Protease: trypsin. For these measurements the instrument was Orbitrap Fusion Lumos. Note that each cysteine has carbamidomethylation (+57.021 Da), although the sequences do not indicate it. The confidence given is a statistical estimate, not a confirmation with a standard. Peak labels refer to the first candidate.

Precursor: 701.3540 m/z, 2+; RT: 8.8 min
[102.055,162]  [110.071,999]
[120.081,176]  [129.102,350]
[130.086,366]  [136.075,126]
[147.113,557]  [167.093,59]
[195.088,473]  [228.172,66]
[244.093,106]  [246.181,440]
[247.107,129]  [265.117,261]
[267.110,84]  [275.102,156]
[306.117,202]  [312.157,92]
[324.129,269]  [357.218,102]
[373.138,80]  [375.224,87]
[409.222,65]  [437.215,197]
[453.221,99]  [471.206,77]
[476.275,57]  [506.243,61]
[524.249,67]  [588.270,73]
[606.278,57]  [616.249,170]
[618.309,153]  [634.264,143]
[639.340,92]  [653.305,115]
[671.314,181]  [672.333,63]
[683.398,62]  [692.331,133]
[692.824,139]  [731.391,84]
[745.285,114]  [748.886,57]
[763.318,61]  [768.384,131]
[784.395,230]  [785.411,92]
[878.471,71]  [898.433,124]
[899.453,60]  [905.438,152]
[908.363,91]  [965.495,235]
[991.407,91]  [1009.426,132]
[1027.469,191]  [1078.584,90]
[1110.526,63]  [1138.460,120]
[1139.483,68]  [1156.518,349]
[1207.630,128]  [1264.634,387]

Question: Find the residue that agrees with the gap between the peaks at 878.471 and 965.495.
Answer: It works out to 87.024, which fits serine (S) (residue mass 87.032).

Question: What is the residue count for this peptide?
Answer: Length: 12 residues.

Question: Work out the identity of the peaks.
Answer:
147.113  y1 +K
246.181  y2 +V
375.224  y3 +E
618.309  y5 +NE
731.391  y6 +L
878.471  y7 +F
965.495  y8 +S
1078.584  y9 +I
1207.630  y10 +E
1264.634  y11 +G
195.088  b2 +HG
324.129  b3 +E
437.215  b4 +I
524.249  b5 +S
671.314  b6 +F
784.395  b7 +L
898.433  b8 +N
1027.469  b9 +E
1156.518  b10 +E
129.102  y1-H2O
130.086  y1-NH3
228.172  y2-H2O
357.218  y3-H2O
306.117  b3-H2O
506.243  b5-H2O
653.305  b6-H2O
1139.483  b10-NH3
167.093  a2
409.222  a4
244.093  NE internal
373.138  NEE internal
102.055  imm E
110.071  imm H
120.081  imm F

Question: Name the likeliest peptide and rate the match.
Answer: HGEISFLNEEVK [99%]

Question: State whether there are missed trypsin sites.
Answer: Zero.

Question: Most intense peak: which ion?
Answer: At m/z 110.071: imm H, corresponding to the immonium ion of histidine.

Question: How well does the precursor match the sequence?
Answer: -0.1 ppm, based on a calculated m/z of 701.3541.